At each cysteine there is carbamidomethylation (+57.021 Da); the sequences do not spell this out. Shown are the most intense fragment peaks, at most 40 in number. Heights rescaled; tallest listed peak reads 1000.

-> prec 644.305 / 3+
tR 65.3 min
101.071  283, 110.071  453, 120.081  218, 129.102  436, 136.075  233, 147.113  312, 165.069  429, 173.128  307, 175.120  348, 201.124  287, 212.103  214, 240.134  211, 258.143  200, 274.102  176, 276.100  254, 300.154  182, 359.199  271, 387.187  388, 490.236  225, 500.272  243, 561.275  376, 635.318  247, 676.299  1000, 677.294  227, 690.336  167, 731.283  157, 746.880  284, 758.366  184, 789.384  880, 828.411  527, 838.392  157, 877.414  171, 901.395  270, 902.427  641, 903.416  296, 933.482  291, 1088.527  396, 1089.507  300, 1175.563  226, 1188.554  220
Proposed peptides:
- M(ox)QYLSDRELHNAYFK, 90%
Modified residues: oxidation on M1; Theoretical neutral mass: 1929.9043 Da; Backbone bonds with an ion: 4 of 14
Fragment ions: imm. Q (101.071) | imm. H (110.071) | imm. F (120.081) | y1-H2O (129.102) | imm. Y (136.075) | y1 (147.113) | b2-CH4SO (212.103) | b2 (276.100) | y11++ (690.336) | y12++ (746.880) | y13++ (828.411)

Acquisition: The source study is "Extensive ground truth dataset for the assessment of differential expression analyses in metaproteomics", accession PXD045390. The protease used was trypsin. Instrument: Orbitrap Exploris 480 (fragmentation by HCD).